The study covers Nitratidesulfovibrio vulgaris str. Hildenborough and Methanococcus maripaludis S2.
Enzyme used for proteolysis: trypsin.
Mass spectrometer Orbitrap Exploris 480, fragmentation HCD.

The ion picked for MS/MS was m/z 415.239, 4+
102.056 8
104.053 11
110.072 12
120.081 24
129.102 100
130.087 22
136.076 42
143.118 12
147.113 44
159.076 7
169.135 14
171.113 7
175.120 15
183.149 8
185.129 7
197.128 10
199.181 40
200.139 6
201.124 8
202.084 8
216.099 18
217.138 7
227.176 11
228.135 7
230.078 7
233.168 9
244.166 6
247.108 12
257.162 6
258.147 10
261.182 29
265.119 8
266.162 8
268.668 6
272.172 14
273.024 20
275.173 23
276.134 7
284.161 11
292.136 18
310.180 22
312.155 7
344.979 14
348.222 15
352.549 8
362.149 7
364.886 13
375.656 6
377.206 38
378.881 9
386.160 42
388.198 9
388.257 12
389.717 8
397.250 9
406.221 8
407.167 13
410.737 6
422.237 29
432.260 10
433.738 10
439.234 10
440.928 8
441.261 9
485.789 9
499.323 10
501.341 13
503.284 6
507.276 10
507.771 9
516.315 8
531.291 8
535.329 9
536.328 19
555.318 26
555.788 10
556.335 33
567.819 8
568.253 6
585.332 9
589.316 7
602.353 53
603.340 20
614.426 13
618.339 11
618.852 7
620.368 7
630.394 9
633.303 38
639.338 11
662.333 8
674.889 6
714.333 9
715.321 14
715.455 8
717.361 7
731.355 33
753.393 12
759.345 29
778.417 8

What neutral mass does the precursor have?
From (m/z − 1.00728) × 4 we get 1656.927 Da.

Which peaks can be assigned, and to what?
147.113 [y1]; 310.180 [y2]; 639.338 [y5]; 266.162 [b2]; 778.417 [b7]; 389.717 [b7(2+)]; 567.819 [b10(2+)]; 378.881 [b10(3+)]; 618.339 [b11(2+)]; 674.889 [b12(2+)]; 129.102 [y1-18]; 130.087 [y1-17]; 507.276 [y4-17]; 410.737 [precursor-18(4+)]; 110.072 [immonium H]; 136.076 [immonium Y]

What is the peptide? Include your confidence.
HKIGIDNLKDTIYK
How sure: confident, 99%

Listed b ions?
b2, b7, b10, b11 and b12.